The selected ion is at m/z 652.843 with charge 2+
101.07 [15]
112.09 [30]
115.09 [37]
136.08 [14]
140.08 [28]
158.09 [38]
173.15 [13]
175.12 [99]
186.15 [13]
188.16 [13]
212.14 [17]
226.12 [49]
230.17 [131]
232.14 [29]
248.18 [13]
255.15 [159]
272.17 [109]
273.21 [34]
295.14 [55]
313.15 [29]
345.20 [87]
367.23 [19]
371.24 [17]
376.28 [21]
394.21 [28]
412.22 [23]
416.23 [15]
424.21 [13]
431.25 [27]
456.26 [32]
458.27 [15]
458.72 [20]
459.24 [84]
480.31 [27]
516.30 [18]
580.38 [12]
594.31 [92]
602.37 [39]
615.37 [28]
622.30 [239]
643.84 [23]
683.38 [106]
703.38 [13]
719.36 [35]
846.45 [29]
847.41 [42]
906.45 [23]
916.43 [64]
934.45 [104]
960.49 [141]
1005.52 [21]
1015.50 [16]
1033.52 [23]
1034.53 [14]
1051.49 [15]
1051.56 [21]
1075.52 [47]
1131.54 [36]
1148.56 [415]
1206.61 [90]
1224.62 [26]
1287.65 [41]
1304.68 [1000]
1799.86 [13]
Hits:
#1 (+229.16)-DNYPQSVPR (0.99)
PTMs: a TMT 6/10/11-plex tag on the N-terminus | Cleavages seen: 8 of 8 | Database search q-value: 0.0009 | Neutral mass: 1303.671 Da | Order taken from the database: none
What each peak is: parent at 1304.68, b(3) at 622.30, y(2)-NH3 at 255.15, y(8) at 960.49, cleaved tag at 230.17, y(2) at 272.17, y(6) at 683.38, b(6) at 934.45, y(1) at 175.12, a(3) at 594.31, b(1) at 345.20, b(2) at 459.24, b(6)-H2O at 916.43, internal PQS-H2O at 295.14, b(5) at 847.41, y(1)-NH3 at 158.09, b(4) at 719.36, immonium R-NH3 at 112.09, y(7) at 846.45, internal PQS at 313.15, a(2) at 431.25, parent-H2O(2+) at 643.84, internal PQSV at 412.22, b(7) at 1033.52, a(6) at 906.45, a(7) at 1005.52, y(3) at 371.24, b(7)-H2O at 1015.50, immonium Q at 101.07, y(4) at 458.27, immonium Y at 136.08

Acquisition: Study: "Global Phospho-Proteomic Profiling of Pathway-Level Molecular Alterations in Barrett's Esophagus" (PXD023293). The sample was obtained from Homo sapiens. Conditions of this sample: material: esophageal biopsy; multiplexed: Barrett's esophagus, paired adjacent normal and non-Barrett's control biopsies. Protein digestion was performed with trypsin. What were the spectra measured on? Q Exactive HF-X. Peaks come from MaxQuant's processed lists, in which most multiply charged fragments are given as 1+.